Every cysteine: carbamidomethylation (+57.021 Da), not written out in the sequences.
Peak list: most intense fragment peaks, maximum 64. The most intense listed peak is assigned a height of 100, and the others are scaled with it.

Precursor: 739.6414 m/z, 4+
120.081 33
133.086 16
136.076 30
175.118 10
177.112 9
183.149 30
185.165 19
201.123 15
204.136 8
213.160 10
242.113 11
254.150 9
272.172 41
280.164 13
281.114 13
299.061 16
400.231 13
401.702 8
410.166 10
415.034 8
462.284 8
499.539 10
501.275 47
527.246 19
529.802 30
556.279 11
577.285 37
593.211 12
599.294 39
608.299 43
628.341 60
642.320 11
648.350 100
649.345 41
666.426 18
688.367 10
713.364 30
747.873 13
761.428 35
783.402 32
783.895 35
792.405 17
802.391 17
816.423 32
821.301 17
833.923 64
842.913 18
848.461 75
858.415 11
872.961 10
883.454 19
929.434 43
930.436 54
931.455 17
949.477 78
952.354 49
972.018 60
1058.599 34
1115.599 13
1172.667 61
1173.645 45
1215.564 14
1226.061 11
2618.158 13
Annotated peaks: y_1 +R = 175.12; y_2 +P = 272.17; y_3 +Q = 400.23; y_4 +T = 501.28; y_5 +F = 648.35; y_6 +L = 761.43; y_7 +S = 848.46; y_9 +PI = 1058.60; y_9++ = 529.80; y_10 +G = 1115.60; b_5 = 577.29; b_7 +PQ = 802.39; b_7++ = 401.70; b_11 = 1215.56; b_11++ = 608.30; b_13++ +PL = 713.36; b_15++ +SA = 792.41; b_16++ +T = 842.91; b_19++ +VGG = 949.48; b_11-H2O++ = 599.29; b_14-H2O++ = 747.87; b_15-H2O++ = 783.40; b_15-NH3++ = 783.90; b_16-H2O++ = 833.92; b_17-H2O++ = 883.45; int LS = 201.12; imm F = 120.08
Interpretation: RGHPEPQPTNTPLSATVGGPISLFTQPR
Probability correct: 99%
Precursor mass error: +0.1 ppm
Bond coverage: 15 of 27
Source protein: Putative uncharacterized protein LINC02908 (LINC02908, Q6ZV77)
Species: Homo sapiens

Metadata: The sample material stems from Homo sapiens. Fragmentation = HCD.